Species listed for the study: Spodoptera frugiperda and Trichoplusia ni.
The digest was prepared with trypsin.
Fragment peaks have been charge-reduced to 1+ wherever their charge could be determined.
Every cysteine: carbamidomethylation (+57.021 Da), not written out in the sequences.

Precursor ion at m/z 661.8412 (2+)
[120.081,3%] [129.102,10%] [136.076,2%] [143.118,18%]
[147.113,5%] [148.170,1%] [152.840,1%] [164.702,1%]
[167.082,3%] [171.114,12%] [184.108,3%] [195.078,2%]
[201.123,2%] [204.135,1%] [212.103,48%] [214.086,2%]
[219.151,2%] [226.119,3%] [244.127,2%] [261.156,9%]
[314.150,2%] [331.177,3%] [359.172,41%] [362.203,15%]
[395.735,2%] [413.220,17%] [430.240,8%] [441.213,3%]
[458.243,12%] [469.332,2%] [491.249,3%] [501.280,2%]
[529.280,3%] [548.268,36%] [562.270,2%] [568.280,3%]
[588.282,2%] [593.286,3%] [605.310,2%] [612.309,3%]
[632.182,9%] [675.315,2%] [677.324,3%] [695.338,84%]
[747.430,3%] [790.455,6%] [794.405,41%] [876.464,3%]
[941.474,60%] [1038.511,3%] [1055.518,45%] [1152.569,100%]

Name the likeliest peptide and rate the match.
VAPNFVFGETNK
Match confidence: 99%
Not ruled out: none

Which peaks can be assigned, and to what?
{"120.081": "immonium F", "129.102": "y1-H2O", "143.118": "a2", "147.113": "y1", "171.114": "b2", "184.108": "int(PN-CO)", "212.103": "int(PN)", "244.127": "y2-NH3", "261.156": "y2", "359.172": "int(PNF)", "362.203": "y3", "458.243": "int(PNFV)", "491.249": "y4", "501.280": "a5", "529.280": "b5", "548.268": "y5", "568.280": "y10-NH3++", "605.310": "int(PNFVF)", "612.309": "y11++", "677.324": "y6-H2O", "695.338": "y6", "794.405": "y7", "941.474": "y8", "1055.518": "y9", "1152.569": "y10"}

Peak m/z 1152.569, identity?
For m/z 1152.569, the assignment is y10: the last 10 residues (PNFVFGETNK), charge 1+.

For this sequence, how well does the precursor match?
The m/z calculates to 661.8406, so the error is +0.9 ppm.

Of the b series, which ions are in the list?
b2 and b5.

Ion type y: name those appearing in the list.
y1, y2, y3, y4, y5, y6, y7, y8, y9, y10 and y11.